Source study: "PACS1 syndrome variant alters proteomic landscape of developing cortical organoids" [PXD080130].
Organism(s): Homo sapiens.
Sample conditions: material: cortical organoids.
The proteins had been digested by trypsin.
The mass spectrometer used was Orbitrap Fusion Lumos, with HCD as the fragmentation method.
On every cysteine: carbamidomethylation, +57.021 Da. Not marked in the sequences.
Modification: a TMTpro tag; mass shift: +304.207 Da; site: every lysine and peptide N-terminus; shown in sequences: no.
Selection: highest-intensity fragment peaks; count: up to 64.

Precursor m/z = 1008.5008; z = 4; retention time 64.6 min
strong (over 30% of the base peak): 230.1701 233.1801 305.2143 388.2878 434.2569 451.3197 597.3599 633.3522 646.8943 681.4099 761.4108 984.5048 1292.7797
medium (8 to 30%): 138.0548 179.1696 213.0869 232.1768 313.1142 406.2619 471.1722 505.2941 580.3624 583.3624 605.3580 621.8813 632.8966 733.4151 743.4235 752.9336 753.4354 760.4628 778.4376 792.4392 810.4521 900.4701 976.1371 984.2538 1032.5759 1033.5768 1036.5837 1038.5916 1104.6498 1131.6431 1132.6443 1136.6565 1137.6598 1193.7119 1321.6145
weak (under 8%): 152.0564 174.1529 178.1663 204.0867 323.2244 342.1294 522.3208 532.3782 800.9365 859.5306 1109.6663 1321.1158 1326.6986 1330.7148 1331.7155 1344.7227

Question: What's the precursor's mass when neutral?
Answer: 4029.974 Da, found by subtracting 1.00728 from the m/z and multiplying the difference by 4.

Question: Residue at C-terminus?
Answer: Lysine, written K.

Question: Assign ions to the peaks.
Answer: {"y1": 451.3197, "y2": 580.3624, "y3": 681.4099, "y4": 810.4521, "y5^2": 621.8813, "y7^2": 743.4235, "y8^2": 800.9365, "b1": 434.2569, "b2": 505.2941, "b3": 633.3522, "b4": 761.4108, "b5": 1193.7119, "b5^2": 597.3599, "b6": 1292.7797, "b6^2": 646.8943, "b8^2": 752.9336, "y4-18": 792.4392, "y17-98^2": 1321.1158, "a1": 406.2619, "a3": 605.3580, "a4": 733.4151, "int. PD": 213.0869, "int. PDE": 342.1294, "int. PDEE": 471.1722, "int. KV": 532.3782, "int. AQQK": 760.4628, "intact tag": 305.2143, "b8^2 13C": 753.4354, "y17-98^2 13C": 1321.6145}

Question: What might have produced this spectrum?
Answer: EAQQKVPDEEENEES[+79.9663]DNEKETEK
How sure: 99%